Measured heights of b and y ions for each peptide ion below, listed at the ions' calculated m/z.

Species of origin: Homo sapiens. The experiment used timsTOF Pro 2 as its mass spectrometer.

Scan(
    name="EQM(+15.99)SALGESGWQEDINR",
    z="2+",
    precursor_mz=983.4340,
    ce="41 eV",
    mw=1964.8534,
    peaks=[(289.16,19,"y2"),(402.25,100,"y3"),(405.14,48,"b3"),(492.18,17,"b4"),(517.27,41,"y4"),(563.21,84,"b5"),(646.32,53,"y5"),(676.30,36,"b6"),(774.37,90,"y6"),(1017.47,19,"y8"),(1104.51,40,"y9"),(1233.55,47,"y10")]
)

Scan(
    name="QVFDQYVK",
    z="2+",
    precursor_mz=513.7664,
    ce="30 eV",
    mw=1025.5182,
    peaks=[(228.13,16,"b2"),(246.18,37,"y2"),(409.24,54,"y3"),(490.23,25,"b4"),(537.30,58,"y4"),(618.29,59,"b5"),(652.33,89,"y5"),(799.40,100,"y6"),(898.47,27,"y7")]
)

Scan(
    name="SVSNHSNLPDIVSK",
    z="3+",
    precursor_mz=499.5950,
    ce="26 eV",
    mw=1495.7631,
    peaks=[(329.69,43,"y6^2+"),(333.21,19,"y3"),(363.66,43,"b7^2+"),(420.20,36,"b8^2+"),(446.30,17,"y4"),(525.24,29,"b5"),(555.30,48,"y10^2+"),(561.32,15,"y5"),(612.27,22,"b6"),(612.32,17,"y11^2+"),(632.32,14,"b12^2+"),(655.84,100,"y12^2+"),(658.38,53,"y6"),(705.37,31,"y13^2+"),(726.32,48,"b7"),(771.46,15,"y7"),(839.40,32,"b8"),(885.50,14,"y8"),(972.54,36,"y9"),(1109.59,17,"y10")]
)

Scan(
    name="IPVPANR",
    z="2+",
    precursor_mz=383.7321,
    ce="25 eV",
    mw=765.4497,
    peaks=[(211.14,8,"b2"),(289.16,15,"y2"),(310.21,4,"b3"),(360.20,5,"y3"),(457.25,100,"y4"),(556.32,36,"y5"),(653.37,39,"y6")]
)

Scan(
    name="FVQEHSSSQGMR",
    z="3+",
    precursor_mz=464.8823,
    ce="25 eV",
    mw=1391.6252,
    peaks=[(247.14,15,"b2"),(363.18,16,"y3"),(375.20,25,"b3"),(445.20,58,"y8^2+"),(491.24,16,"y4"),(504.25,20,"b4"),(509.72,23,"y9^2+"),(573.75,100,"y10^2+"),(578.27,13,"y5"),(623.29,68,"y11^2+"),(665.30,16,"y6"),(752.34,47,"y7"),(889.39,9,"y8"),(1018.44,4,"y9")]
)

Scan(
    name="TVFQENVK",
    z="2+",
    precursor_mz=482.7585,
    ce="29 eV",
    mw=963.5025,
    peaks=[(246.18,30,"y2"),(360.22,61,"y3"),(476.25,33,"b4"),(489.27,64,"y4"),(617.33,57,"y5"),(764.39,100,"y6"),(863.46,16,"y7")]
)

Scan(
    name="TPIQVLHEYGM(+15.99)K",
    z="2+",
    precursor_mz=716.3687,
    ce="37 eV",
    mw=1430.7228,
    peaks=[(312.19,51,"b3"),(440.25,42,"b4"),(514.23,25,"y4"),(539.32,72,"b5"),(643.28,66,"y5"),(652.40,100,"b6"),(780.33,25,"y6"),(789.46,47,"b7"),(893.42,22,"y7"),(918.50,11,"b8"),(1120.55,24,"y9")]
)

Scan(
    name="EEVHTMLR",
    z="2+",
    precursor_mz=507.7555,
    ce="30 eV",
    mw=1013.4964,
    peaks=[(259.09,21,"b2"),(419.24,16,"y3"),(495.22,17,"b4"),(520.29,100,"y4"),(596.27,10,"b5"),(657.35,28,"y5"),(756.42,31,"y6")]
)

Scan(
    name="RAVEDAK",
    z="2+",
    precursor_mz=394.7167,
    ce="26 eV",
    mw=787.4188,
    peaks=[(218.15,19,"y2"),(327.21,15,"b3"),(333.18,15,"y3"),(456.26,28,"b4"),(561.29,23,"y5"),(571.28,100,"b5"),(642.32,19,"b6")]
)

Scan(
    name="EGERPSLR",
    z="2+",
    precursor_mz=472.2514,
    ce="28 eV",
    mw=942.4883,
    peaks=[(288.20,19,"y2"),(316.11,22,"b3"),(375.24,22,"y3"),(472.22,25,"b4"),(472.29,100,"y4"),(569.27,11,"b5"),(656.30,18,"b6"),(769.38,29,"b7")]
)

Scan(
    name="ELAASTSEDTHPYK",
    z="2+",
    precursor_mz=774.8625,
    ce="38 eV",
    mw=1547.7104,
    peaks=[(243.13,50,"b2"),(310.18,53,"y2"),(314.17,100,"b3"),(385.21,46,"b4"),(407.23,79,"y3"),(472.24,37,"b5"),(544.29,31,"y4"),(573.29,21,"b6"),(645.34,32,"y5"),(660.32,9,"b7"),(760.36,19,"y6"),(889.41,10,"y7"),(976.44,33,"y8"),(1077.48,10,"y9"),(1164.52,41,"y10"),(1235.55,35,"y11"),(1306.59,10,"y12")]
)

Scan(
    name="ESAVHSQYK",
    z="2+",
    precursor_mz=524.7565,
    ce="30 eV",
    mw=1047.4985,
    peaks=[(217.08,23,"b2"),(288.12,21,"b3"),(310.18,14,"y2"),(387.19,12,"b4"),(438.23,28,"y3"),(524.25,39,"b5"),(525.27,16,"y4"),(611.28,12,"b6"),(662.33,100,"y5"),(739.34,28,"b7"),(761.39,59,"y6"),(832.43,31,"y7"),(902.40,4,"b8"),(919.46,32,"y8")]
)

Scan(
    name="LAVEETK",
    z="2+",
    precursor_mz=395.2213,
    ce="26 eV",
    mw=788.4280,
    peaks=[(248.16,37,"y2"),(284.20,33,"b3"),(377.20,18,"y3"),(413.24,43,"b4"),(506.25,100,"y4"),(605.31,99,"y5"),(676.35,98,"y6")]
)